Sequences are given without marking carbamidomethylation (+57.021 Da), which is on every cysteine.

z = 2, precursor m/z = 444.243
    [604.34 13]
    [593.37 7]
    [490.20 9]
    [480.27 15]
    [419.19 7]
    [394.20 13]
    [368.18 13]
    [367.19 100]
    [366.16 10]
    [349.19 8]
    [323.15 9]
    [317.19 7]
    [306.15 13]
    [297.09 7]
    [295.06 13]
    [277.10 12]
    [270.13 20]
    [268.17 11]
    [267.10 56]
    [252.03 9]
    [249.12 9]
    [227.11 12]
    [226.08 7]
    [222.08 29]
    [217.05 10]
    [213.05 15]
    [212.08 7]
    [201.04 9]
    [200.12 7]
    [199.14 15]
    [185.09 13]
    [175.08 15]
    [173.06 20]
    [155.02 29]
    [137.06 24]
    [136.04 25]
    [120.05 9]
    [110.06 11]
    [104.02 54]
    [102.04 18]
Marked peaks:
155.02 → y1
270.13 → y2
367.19 → y3
480.27 → y4
593.37 → y5
297.09 → y5^2
295.06 → b2
349.19 → y3-H2O
277.10 → b2-H2O
267.10 → a2
136.04 → imm. Y
368.18 → y3 M+1
Possible sequences:
- MYLLPDK[Label:13C(6)15N(2)], 99%
Elemental formula: C35[13C]6H66N6[15N]2O11S
Theoretical neutral mass: 886.4714 Da
Protein: Extended synaptotagmin-2 (ESYT2, A0FGR8)
Position in protein: 827-833
Protein's organism: Homo sapiens
Residues whose order the peaks leave open: M1-Y2

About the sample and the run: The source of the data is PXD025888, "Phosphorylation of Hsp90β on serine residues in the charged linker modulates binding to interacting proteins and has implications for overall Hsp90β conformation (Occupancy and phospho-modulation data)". Sample origin: Homo sapiens. The instrument was Orbitrap Fusion. Fragment tolerance: 0.5 m/z.